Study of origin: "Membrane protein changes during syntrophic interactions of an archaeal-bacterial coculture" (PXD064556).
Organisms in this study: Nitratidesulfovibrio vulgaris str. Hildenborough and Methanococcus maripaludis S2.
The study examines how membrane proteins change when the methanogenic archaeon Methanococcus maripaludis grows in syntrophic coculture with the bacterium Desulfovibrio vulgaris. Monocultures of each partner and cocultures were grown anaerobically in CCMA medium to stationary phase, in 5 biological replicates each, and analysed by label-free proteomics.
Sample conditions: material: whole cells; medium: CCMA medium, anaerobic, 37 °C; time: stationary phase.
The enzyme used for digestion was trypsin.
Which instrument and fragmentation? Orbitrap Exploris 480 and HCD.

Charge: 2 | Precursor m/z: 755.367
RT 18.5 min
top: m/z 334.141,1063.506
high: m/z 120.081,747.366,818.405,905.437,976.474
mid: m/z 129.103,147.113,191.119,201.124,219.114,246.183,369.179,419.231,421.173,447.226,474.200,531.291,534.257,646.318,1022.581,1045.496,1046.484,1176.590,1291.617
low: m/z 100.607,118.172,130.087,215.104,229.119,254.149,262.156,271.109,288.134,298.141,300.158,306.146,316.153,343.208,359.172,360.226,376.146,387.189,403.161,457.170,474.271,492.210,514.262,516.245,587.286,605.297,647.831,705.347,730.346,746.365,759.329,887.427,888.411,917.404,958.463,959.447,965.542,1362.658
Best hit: FADISASATDGNNVK, 0.99
Mods: none
Chemical formula: C63H100N18O25
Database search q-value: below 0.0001
Protein: Methanogen extracellular protein (TIGR04279 family) (MMP0369, Q6M0A2)
Precursor neutral mass: 1508.719 Da
Ions assigned:
  120.081 imm. F
  129.103 y1-18
  130.087 y1-17
  147.113 y1
  191.119 a2
  201.124 int. IS
  219.114 b2
  229.119 int. DI
  246.183 y2
  298.141 int. DIS-18
  300.158 int. ADI
  306.146 a3
  316.153 int. DIS
  334.141 b3
  360.226 y3
  387.189 int. ADIS
  419.231 a4
  447.226 b4
  474.271 y4
  514.262 y5-17
  516.245 b5-18
  531.291 y5
  534.257 b5
  587.286 b6-18
  605.297 b6
  646.318 y6
  730.346 y7-17
  746.365 precursor-18(2+)
  747.366 y7
  818.405 y8
  887.427 y9-18
  888.411 y9-17
  905.437 y9
  958.463 y10-18
  959.447 y10-17
  976.474 y10
  1045.496 y11-18
  1046.484 y11-17
  1063.506 y11
  1176.590 y12
  1291.617 y13
  1362.658 y14